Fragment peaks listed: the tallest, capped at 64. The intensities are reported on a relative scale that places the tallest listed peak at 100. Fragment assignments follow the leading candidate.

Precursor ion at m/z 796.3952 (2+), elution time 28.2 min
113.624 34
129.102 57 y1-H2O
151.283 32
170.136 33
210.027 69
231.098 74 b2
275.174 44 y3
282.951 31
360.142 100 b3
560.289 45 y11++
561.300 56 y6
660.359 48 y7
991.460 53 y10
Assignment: TEELKESDVGTQAGK
Match probability: 99%
Theoretical neutral mass: 1590.7737 Da | Precursor error: +1.4 ppm | Backbone bonds with an ion: 7 of 14 | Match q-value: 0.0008 | Stretches of unproven order: T1-E2, E6-D8, G10-Q12, A13-K15

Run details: Proteins were proteolysed with trypsin. Data were collected with HCD fragmentation on Q Exactive.